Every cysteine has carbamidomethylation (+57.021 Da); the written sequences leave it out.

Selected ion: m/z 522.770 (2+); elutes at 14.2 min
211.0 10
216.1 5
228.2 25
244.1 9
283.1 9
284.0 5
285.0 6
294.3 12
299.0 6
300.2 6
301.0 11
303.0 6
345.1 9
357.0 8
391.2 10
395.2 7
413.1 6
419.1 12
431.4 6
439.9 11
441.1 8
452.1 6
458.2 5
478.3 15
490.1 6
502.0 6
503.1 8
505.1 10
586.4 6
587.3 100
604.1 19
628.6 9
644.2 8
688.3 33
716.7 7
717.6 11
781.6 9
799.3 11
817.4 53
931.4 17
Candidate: NLETVSPER
Confidence: 99%
Next best: nothing close
Calculated monoisotopic mass: 1043.5247 Da
Matched intensity: 50%
Bond coverage: 4 of 8
Neutral mass: 1043.525 Da
Order not fixed by the main ion series: N1-L2, V5-S6, P7-R9
Assignments: 587.3 [y5], 817.4 [y7], 688.3 [y6], 228.2 [b2], 294.3 [y5²⁺], 799.3 [y7-H2O], 211.0 [b2-NH3], 357.0 [b3], 644.2 [b6], 458.2 [b4]

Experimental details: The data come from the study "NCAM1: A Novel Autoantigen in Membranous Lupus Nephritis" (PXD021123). Source species: Homo sapiens. Protein digestion was performed with trypsin. For these measurements the instrument was Orbitrap Fusion Lumos. Fragment tolerance: 0.5 m/z.